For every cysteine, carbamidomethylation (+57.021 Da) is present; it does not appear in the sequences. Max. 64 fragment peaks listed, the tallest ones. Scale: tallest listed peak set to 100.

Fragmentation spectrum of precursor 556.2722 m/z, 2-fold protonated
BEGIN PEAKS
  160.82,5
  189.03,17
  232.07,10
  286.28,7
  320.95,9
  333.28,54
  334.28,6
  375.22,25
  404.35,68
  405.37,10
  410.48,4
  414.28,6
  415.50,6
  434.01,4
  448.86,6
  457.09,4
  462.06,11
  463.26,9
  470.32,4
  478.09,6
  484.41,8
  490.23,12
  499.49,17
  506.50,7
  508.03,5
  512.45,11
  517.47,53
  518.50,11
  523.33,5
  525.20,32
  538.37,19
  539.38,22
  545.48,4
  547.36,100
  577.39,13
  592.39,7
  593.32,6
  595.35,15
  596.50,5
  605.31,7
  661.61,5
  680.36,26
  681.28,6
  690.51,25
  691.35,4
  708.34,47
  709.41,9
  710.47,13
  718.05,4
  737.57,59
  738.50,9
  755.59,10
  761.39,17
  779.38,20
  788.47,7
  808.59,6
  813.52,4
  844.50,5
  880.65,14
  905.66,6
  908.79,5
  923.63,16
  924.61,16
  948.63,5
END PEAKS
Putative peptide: TSDAGYIATGR (confidence 99%)
Formula: C46H74N14O18
Monoisotopic mass: 1110.5306 Da
Mass error: -0.6 ppm
Precursor neutral mass: 1110.530 Da
Order not shown by the fragments: T1-S2, G10-R11
Peak annotations: b2 189.03, y2 232.07, b3-H2O 286.28, y3 333.28, b4 375.22, y4 404.35, y4 M+1 405.37, b5-H2O 414.28, y5-H2O 499.49, y5 517.47, y5 M+1 518.50, prec-H2O++ 547.36, b6-H2O 577.39, b6 595.35, b6 M+1 596.50, y6 680.36, y6 M+1 681.28, b7-H2O 690.51, b7-H2O M+1 691.35, b7 708.34, b7 M+1 709.41, y7 737.57, y7 M+1 738.50, b8-H2O 761.39, b8 779.38, y8 808.59, b9 880.65, y9-H2O 905.66, y9 923.63

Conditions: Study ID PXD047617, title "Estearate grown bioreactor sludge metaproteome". Conditions of this sample: organism: bioreactor sludge metagenome; material: anaerobic bioreactor sludge; extract: SDS-PAGE gel fraction, trypsin digest; method: nanoLC-MS/MS, LTQ-Orbitrap. Enzymatic digestion was performed using trypsin. Fragmentation | CID. Fragments were measured at unit resolution, so match them within 0.5 m/z.